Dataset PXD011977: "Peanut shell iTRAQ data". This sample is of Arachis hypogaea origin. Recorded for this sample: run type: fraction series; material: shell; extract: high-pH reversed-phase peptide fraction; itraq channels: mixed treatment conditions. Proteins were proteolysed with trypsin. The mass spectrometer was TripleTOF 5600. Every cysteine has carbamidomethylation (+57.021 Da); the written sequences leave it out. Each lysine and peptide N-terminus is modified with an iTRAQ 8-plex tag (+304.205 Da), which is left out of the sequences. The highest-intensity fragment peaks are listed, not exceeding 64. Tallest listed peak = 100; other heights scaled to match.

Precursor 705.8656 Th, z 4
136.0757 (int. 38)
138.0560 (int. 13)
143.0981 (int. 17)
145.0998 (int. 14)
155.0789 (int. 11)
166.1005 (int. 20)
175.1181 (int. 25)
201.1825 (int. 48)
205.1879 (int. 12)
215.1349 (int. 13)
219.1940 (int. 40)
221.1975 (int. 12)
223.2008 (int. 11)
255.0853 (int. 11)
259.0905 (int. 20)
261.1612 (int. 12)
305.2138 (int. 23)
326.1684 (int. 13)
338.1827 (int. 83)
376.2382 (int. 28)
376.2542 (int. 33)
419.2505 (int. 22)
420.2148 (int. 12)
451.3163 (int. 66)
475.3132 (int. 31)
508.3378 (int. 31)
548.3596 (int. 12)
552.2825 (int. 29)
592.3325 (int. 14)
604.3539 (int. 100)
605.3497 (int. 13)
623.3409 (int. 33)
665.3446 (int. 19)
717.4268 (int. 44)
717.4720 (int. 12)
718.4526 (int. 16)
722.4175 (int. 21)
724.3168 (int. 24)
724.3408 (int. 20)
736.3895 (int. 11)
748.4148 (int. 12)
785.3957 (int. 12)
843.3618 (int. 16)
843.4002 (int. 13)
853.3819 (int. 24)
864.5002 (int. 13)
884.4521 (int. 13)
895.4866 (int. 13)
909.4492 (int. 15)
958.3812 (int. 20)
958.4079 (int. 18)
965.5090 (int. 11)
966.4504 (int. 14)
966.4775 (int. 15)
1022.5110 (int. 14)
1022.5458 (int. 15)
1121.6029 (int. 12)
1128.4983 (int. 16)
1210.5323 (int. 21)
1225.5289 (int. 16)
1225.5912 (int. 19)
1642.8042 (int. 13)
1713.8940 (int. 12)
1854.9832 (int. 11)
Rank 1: AVELFNEAKDEIEGDVDYR (prob. 99%)
Calculated monoisotopic mass: 2819.4439 Da | Precursor error: -3.7 ppm | Intensity explained: 36% | Bonds covered: 12 of 18 | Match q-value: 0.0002 | Protein match: Neutral ceramidase (Ahy_A01g004481, A0A445EW68) | Precursor neutral mass: 2819.433 Da
Explained peaks:
mz,ion
604.3539,b3
338.1827,y2
136.0757,imm Y
376.2542,b1
475.3132,b2
552.2825,y4
175.1181,y1
853.3819,y7
724.3168,y6
305.2138,whole tag
1210.5323,y10
966.4504,y8
864.5002,b5
1642.8042,y11
748.4148,internal-EAKD
1854.9832,b11